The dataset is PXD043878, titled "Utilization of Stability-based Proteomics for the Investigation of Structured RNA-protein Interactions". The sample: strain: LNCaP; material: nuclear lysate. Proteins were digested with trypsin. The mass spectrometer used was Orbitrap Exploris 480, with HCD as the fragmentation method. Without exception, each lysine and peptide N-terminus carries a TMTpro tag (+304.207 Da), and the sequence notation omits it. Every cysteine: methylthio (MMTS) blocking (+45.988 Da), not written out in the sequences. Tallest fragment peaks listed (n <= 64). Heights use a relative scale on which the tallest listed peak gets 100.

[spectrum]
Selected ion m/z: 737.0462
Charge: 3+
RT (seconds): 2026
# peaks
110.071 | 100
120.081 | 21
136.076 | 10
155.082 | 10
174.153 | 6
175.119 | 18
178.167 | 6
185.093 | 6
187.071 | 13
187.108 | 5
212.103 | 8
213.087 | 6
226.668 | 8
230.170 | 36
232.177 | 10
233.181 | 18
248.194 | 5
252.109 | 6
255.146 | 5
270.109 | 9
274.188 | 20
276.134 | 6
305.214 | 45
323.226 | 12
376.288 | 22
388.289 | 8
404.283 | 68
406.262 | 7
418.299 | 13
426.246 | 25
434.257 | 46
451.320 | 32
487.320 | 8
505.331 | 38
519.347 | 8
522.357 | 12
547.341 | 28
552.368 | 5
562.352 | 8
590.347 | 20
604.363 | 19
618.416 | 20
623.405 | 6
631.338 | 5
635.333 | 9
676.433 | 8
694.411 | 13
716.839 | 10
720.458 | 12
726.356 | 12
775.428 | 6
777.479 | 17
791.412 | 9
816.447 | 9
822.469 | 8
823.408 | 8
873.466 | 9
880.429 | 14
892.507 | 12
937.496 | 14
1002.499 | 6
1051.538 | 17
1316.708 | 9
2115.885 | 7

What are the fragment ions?
451.32 = y1 +K, 522.36 = y2 +A, 623.41 = y3 +T, 720.46 = y4 +P, 777.48 = y5 +G, 892.51 = y6 +D, 434.26 = b1 +E, 547.34 = b2 +I, 694.41 = b3 +F, 822.47 = b4 +Q, 937.50 = b5 +D, 1051.54 = b6 +N, 716.84 = b9++ +HED, 505.33 = y2-NH3, 406.26 = a1, 519.35 = a2, 155.08 = internal GP, 252.11 = internal NH, 270.11 = internal DGP, 276.13 = internal FQ, 110.07 = imm H, 120.08 = imm F, 305.21 = intact tag

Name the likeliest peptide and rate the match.
1) EIFQDNHEDGPTAK - 99%

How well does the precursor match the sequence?
Compared with the calculated m/z (737.0509), the error amounts to -6.3 ppm.

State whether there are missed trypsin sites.
No missed cleavages.